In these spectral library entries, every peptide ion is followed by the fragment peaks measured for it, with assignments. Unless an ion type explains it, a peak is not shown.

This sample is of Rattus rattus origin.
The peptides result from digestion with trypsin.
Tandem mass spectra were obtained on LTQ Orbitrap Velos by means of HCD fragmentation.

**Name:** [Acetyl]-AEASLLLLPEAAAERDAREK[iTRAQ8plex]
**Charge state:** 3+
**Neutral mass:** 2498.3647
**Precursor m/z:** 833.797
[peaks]
102.055=32 (imm(E))
173.128=6 (int SL-28)
183.076=7 (int EA-18)
199.107=5 (int PE-28)
199.180=18 (int LL-28)
201.087=5 (int EA)
201.123=12 (int SL)
227.102=10 (int PE)
227.175=22 (int LL)
243.097=76 (b2)
270.108=26 (int EAS-18)
286.138=5 (a3)
288.119=4 (int EAS)
298.139=12 (int PEA)
314.134=50 (b3)
314.207=14 (int SLL)
383.156=100 (b4-18)
401.166=22 (b4)
404.251=11 (y4^2)
451.314=6 (y1)
496.239=37 (b5-18)
514.247=6 (b5)
539.815=5 (y6^2)
710.892=12 (y10^2)
807.494=26 (y4)
815.427=10 (y12-17^2)
823.938=21 (y12^2)
880.479=7 (y13^2)
922.522=4 (y5)
937.024=10 (y14^2)
993.570=7 (y15^2)
Confidence: 99%